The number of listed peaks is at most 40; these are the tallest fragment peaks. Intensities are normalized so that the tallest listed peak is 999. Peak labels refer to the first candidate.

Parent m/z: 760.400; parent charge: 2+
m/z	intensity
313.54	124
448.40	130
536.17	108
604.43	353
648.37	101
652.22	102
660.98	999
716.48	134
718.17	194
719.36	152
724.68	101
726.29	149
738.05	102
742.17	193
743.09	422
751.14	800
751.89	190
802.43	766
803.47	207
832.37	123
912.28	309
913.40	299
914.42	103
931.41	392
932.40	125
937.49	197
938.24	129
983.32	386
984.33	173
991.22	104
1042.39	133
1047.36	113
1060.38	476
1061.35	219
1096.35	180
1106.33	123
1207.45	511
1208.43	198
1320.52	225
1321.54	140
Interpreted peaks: 802.43 is y7, 931.41 is y8, 1060.38 is y9, 1207.45 is y10, 604.43 is y10++, 1320.52 is y11, 660.98 is y11++, 724.68 is y12++, 718.17 is b6, 1042.39 is y9-H2O, 751.14 is precursor-H2O++, 803.47 is y7 isotope, 932.40 is y8 isotope, 1061.35 is y9 isotope, 1208.43 is y10 isotope, 1321.54 is y11 isotope
Peptide matches:
1) AQLFEEPKETLSK (high, 99%)
Chemical formula: C68H110N16O23 | Intensity explained: 58% | Bond coverage: 6 of 12 | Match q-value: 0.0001 | Source protein: PDZ and LIM domain protein Zasp (BEMITA_LOCUS6329, A0A9P0CF36) | Position in protein: 1251-1263 | Organism: Bemisia tabaci | Order not fixed by the main ion series: P7-K13

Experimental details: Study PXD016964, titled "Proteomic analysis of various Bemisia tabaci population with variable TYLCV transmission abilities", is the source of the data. Biological source: Bemisia tabaci. Sample details: material: whole adult insects; medium: cotton seedlings. enzyme=trypsin. The peptides were measured on LTQ Orbitrap Velos. Fragments were measured at unit resolution, so match them within 0.5 m/z.